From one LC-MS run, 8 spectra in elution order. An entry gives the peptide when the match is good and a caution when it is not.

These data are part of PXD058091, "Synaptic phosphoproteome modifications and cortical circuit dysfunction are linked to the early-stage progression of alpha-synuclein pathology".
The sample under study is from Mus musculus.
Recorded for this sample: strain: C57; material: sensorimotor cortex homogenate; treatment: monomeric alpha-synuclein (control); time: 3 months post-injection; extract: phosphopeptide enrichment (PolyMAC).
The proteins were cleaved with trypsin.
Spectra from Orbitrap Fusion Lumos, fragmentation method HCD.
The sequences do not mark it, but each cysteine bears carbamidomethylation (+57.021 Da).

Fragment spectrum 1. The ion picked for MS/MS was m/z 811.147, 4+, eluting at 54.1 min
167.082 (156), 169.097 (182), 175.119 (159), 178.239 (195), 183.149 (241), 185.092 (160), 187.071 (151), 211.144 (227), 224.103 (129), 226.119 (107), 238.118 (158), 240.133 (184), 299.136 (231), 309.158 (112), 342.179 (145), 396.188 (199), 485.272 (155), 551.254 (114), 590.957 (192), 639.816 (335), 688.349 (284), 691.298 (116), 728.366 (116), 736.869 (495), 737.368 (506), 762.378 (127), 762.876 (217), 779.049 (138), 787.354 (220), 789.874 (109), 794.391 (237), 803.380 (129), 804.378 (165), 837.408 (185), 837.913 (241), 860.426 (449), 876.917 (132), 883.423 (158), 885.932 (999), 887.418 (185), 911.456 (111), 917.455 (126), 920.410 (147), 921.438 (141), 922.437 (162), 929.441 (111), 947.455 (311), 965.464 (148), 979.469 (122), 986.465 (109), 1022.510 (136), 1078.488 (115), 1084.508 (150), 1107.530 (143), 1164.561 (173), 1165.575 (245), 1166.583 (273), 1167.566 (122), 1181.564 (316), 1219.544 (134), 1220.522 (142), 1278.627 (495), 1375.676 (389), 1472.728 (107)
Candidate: LPPSS(+79.97)PQKLADVSAPSGGPPPPHSPYSGPPSR (moderate); else LPPS(+79.97)SPQKLADVSAPSGGPPPPHSPYSGPPSR (very weak)
These differ only in where the modification sits.
Fragment annotation (top candidate):
- 167.082: int(PS-H2O)
- 169.097: int(AP)
- 175.119: y1
- 183.149: a2
- 185.092: int(PS)
- 187.071: int(AD)
- 211.144: b2
- 226.119: int(PQ)
- 299.136: int(PSGG)
- 309.158: int(GGPP)
- 342.179: y3-NH3
- 396.188: int(PSGGP)
- 590.957: y18+++
- 639.816: y12++
- 688.349: y13++
- 728.366: y14-NH3++
- 736.869: y14++
- 737.368: y14++ isotope
- 837.408: y17++
- 837.913: y17++ isotope
- 860.426: y8
- 876.917: b18-NH3++
- 885.932: y18++
- 921.438: y19++
- 929.441: b28+++
- 947.455: y9
- 1084.508: y10
- 1107.530: y23++
- 1164.561: y11-NH3
- 1181.564: y11
- 1278.627: y12
- 1375.676: y13
- 1472.728: y14

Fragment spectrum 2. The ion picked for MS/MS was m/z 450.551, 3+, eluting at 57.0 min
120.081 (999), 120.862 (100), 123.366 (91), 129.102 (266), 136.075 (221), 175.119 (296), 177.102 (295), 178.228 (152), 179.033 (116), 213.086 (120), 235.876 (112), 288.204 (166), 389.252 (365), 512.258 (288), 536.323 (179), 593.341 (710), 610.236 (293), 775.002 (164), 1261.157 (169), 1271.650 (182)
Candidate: RTS(+79.97)QGFGFTLR (moderate); else RT(+79.97)SQGFGFTLR (very weak)
These differ only in where the modification sits.
Fragment annotation (top candidate):
- 120.081: F immonium
- 175.119: y1
- 288.204: y2
- 389.252: y3
- 512.258: b5-H3PO4
- 536.323: y4
- 593.341: y5
- 610.236: b5

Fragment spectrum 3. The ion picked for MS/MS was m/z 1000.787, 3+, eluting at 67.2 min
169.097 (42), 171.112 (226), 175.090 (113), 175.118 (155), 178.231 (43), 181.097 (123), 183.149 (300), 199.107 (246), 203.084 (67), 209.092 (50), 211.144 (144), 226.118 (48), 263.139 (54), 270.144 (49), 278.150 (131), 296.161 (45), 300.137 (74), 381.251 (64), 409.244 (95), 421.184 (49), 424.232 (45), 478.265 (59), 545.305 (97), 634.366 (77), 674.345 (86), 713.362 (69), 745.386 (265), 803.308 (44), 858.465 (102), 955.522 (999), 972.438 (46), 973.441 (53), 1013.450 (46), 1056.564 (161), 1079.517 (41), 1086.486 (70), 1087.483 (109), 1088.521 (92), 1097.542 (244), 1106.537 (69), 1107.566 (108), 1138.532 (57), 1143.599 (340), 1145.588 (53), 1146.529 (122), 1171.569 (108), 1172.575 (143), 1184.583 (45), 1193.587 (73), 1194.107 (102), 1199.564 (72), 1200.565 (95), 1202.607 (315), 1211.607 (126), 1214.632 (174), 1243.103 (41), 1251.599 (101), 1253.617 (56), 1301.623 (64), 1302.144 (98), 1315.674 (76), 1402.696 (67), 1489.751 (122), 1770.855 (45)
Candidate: MAPT(+79.97)PIPTRS(+79.97)PSDSSTASTPIAEQIER (very weak); else MAPTPIPTRS(+79.97)PS(+79.97)DSSTASTPIAEQIER (very weak); else MAPTPIPT(+79.97)RS(+79.97)PSDSSTASTPIAEQIER (very weak); else MAPT(+79.97)PIPTRSPS(+79.97)DSSTASTPIAEQIER (very weak)
These differ only in where the modification sits.
Fragment annotation (top candidate):
- 169.097: int(AP)
- 171.112: int(PT-CO)
- 175.090: a2
- 175.118: y1
- 181.097: int(PT-H2O)
- 183.149: int(PI-CO)
- 199.107: int(PT)
- 203.084: b2
- 211.144: int(PI)
- 300.137: b3
- 409.244: int(PIPT)
- 478.265: y8++
- 545.305: y4
- 674.345: y5
- 745.386: y6
- 858.465: y7
- 955.522: y8
- 1056.564: y9
- 1106.537: y21-H3PO4++
- 1143.599: y10
- 1146.529: y21-H2O++
- 1211.607: y23-H3PO4++
- 1214.632: y11
- 1251.599: y23-H2O++
- 1315.674: y12
- 1402.696: y13
- 1489.751: y14
- 1770.855: y17-H2O

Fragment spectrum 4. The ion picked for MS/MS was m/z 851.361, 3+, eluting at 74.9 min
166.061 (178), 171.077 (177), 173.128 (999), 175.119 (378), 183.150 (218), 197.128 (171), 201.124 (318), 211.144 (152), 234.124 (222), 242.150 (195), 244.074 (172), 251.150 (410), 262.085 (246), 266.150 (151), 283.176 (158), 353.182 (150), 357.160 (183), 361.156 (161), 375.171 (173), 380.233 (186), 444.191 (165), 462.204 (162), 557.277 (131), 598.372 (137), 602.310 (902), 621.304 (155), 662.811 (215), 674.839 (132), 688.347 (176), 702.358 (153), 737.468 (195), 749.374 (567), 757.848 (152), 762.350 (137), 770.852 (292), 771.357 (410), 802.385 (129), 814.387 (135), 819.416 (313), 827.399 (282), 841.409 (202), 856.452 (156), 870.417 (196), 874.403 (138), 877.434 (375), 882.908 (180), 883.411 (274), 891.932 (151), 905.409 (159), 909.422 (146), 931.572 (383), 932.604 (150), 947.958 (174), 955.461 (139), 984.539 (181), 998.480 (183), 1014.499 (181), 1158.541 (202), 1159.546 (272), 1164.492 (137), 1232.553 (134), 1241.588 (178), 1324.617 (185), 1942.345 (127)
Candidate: SICTLQIT(+79.97)DTT(+79.97)GSHQFPAMQR (moderate); else SICTLQITDT(+79.97)T(+79.97)GSHQFPAMQR (very weak)
These differ only in where the modification sits.
Fragment annotation (top candidate):
- 173.128: a2
- 175.119: y1
- 201.124: b2
- 357.160: int(ICT-H2O)
- 361.156: b3
- 375.171: int(ICT)
- 444.191: b4-H2O
- 462.204: b4
- 557.277: b5-H2O
- 602.310: y5
- 621.304: y11-H3PO4++
- 749.374: y6
- 877.434: y7
- 1014.499: y8
- 1158.541: y10
- 1159.546: y10 isotope
- 1241.588: y11-H3PO4

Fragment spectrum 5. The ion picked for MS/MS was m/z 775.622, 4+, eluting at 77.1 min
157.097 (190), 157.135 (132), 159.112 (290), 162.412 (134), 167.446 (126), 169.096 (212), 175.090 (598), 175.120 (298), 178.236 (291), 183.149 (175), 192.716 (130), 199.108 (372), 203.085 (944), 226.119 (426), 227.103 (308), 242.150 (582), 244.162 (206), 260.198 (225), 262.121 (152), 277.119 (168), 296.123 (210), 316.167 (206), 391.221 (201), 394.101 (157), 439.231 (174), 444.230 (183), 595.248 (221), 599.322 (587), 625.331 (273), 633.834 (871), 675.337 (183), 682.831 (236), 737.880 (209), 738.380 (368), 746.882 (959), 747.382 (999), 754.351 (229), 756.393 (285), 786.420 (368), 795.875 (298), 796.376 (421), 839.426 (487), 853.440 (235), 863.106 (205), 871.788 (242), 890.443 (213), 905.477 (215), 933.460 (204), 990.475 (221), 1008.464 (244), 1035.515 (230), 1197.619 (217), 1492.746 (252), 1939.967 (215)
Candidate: MAIQVDKFNFESVPES(+79.97)PGEKGHFANLK (strong)
Fragment annotation:
- 175.090: a2
- 203.085: b2
- 260.198: y2
- 316.167: b3
- 394.101: int(PES(+79.97))
- 444.230: b4
- 599.322: y11++
- 633.834: y12-H3PO4++
- 682.831: y12++
- 746.882: y14-H3PO4++
- 747.382: y14-H3PO4++ isotope
- 786.420: b7
- 795.875: y14++
- 796.376: y14++ isotope
- 1197.619: y11
- 1492.746: y14-H3PO4

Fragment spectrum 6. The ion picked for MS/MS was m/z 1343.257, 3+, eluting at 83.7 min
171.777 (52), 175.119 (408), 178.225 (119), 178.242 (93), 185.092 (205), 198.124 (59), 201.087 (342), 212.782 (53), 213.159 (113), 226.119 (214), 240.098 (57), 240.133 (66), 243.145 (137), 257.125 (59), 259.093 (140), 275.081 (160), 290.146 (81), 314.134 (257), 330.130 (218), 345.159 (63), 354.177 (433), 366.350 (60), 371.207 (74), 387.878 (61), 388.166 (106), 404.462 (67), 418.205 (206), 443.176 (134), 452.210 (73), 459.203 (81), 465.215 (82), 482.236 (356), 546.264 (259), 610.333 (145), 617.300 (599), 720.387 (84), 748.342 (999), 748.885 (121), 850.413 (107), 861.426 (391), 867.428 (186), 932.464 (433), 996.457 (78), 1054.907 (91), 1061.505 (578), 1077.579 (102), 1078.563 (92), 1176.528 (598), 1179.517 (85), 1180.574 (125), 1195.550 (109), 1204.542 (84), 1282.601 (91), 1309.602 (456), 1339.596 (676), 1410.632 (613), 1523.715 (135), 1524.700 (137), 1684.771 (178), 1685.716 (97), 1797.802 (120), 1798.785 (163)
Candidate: (+42.01)-AAEEPQQQKQEPLGS(+79.97)DSEGVNCLAYDEAIMAQQDR (weak); else (+42.01)-AAEEPQQQKQEPLGSDS(+79.97)EGVNCLAYDEAIMAQQDR (weak)
These differ only in where the modification sits.
Fragment annotation (top candidate):
- 175.119: y1
- 185.092: b2
- 198.124: int(PQ-CO)
- 201.087: int(AE)
- 226.119: int(PQ)
- 257.125: int(QQ)
- 259.093: int(EE)
- 275.081: int(NC)
- 290.146: y2
- 314.134: b3
- 330.130: int(AEE)
- 345.159: int(CLA)
- 354.177: int(PQQ)
- 388.166: int(NCL)
- 418.205: y3
- 443.176: b4
- 459.203: int(NCLA)
- 482.236: int(PQQQ)
- 546.264: y4
- 610.333: int(PQQQK)
- 617.300: y5
- 748.342: y6
- 861.426: y7
- 932.464: y8
- 1061.505: y9
- 1176.528: y10
- 1309.602: b11
- 1339.596: y11
- 1410.632: y12
- 1523.715: y13
- 1797.802: y15

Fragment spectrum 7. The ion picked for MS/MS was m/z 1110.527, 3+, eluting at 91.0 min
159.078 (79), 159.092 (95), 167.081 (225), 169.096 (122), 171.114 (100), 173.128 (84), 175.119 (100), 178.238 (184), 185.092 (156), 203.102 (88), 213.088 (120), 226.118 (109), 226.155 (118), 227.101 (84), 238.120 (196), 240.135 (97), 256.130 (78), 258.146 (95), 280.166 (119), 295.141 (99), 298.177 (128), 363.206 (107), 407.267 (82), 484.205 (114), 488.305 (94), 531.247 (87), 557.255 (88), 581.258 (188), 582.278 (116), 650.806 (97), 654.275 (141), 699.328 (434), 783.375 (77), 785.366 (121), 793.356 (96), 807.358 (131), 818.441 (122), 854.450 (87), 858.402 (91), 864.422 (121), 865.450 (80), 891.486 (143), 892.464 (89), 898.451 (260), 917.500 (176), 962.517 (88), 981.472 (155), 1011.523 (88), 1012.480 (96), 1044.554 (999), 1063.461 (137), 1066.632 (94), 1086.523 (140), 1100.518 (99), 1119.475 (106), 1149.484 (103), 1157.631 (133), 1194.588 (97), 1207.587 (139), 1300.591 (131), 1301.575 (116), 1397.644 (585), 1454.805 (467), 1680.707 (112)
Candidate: ASGSLS(+79.97)PPVLAPLS(+79.97)PGVEIPPSHDLSLESCR (moderate); else ASGS(+79.97)LSPPVLAPLS(+79.97)PGVEIPPSHDLSLESCR (very weak)
These differ only in where the modification sits.
Fragment annotation (top candidate):
- 159.078: b2
- 175.119: y1
- 240.135: int(GSL-H2O)
- 258.146: int(GSL)
- 407.267: int(PPVL)
- 650.806: y11++
- 699.328: y12++
- 864.422: y7
- 891.486: b10-H3PO4
- 962.517: b11-H3PO4
- 981.472: y18-H3PO4++
- 1300.591: y11
- 1397.644: y12

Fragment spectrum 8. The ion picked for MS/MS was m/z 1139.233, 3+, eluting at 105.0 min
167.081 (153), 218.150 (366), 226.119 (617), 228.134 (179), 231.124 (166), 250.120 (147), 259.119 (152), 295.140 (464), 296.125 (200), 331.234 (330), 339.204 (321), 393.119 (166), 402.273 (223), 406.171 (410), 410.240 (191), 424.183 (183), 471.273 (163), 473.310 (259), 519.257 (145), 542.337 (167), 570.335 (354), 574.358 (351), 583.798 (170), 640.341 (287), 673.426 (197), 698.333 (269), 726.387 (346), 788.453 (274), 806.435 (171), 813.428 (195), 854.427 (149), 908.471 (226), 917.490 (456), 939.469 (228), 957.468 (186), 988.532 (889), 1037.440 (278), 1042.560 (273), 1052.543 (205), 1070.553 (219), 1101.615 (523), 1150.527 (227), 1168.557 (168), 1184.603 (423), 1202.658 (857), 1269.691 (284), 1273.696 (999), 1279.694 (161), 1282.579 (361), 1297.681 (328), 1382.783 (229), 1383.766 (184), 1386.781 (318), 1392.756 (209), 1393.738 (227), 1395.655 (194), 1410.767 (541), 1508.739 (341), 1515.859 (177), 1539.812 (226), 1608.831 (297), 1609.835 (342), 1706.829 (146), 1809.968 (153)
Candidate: RLSNVSS(+79.97)SGSINLLES(+79.97)PQLATLAEDVTAALAK (weak); else RLSNVSSS(+79.97)GSINLLES(+79.97)PQLATLAEDVTAALAK (very weak); else RLSNVS(+79.97)SSGSINLLES(+79.97)PQLATLAEDVTAALAK (very weak)
These differ only in where the modification sits.
Fragment annotation (top candidate):
- 218.150: y2
- 226.119: int(PQ)
- 228.134: int(IN)
- 331.234: y3
- 339.204: int(PQL)
- 393.119: int(S(+79.97)PQ)
- 402.273: y4
- 410.240: int(PQLA)
- 471.273: b4
- 473.310: y5
- 542.337: a5
- 570.335: b5
- 574.358: y6
- 640.341: b6-NH3
- 673.426: y7
- 698.333: b13++
- 726.387: b7-H3PO4
- 788.453: y8
- 813.428: b8-H3PO4
- 917.490: y9
- 957.468: b10-H3PO4
- 988.532: y10
- 1037.440: b10-H2O
- 1070.553: b11-H3PO4
- 1101.615: y11
- 1150.527: b11-H2O
- 1168.557: b11
- 1184.603: b12-H3PO4
- 1202.658: y12
- 1273.696: y13
- 1282.579: b12
- 1297.681: b13-H3PO4
- 1386.781: y14
- 1395.655: b13
- 1410.767: b14-H3PO4
- 1508.739: b14
- 1539.812: b15-H3PO4
- 1706.829: b16-H3PO4
- 1809.968: y18-H3PO4